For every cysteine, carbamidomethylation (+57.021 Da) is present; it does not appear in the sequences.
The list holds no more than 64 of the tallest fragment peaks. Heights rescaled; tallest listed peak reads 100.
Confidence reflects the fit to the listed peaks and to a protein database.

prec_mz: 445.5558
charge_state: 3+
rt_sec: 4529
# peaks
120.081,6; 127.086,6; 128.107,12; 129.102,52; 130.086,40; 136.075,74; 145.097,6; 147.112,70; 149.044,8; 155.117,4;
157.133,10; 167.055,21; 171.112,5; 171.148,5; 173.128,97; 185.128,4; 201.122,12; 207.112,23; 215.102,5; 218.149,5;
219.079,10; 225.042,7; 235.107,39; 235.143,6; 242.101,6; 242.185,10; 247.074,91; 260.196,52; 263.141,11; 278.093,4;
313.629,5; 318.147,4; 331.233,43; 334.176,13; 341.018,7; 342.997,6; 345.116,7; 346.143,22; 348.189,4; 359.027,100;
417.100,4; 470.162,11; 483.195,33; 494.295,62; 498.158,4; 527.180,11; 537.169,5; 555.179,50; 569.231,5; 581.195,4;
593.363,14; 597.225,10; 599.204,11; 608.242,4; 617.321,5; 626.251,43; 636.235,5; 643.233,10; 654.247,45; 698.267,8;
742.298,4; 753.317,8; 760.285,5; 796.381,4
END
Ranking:
- TVTAMDVVYALK with an aluminium ion in place of three protons (+23.958 Da); the site is not settled, highly likely
Fragment ions:
- y1, 147.112
- y2, 260.196
- y3, 331.233
- y4, 494.295
- y5, 593.363
- b2, 201.122
- b6, 643.233
- b7, 742.298
- y1-H2O, 129.102
- y1-NH3, 130.086
- y2-H2O, 242.185
- a2, 173.128
- int VYA, 334.176
- int YAL, 348.189
- immonium Y, 136.075

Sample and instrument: The sample was taken from Mus musculus. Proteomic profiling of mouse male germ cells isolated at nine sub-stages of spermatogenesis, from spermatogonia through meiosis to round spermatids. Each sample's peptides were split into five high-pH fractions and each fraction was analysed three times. The sample: material: male germ cells; fraction: fraction 4. The digesting enzyme was trypsin. The mass spectrometer used was Q Exactive HF, with HCD as the fragmentation method.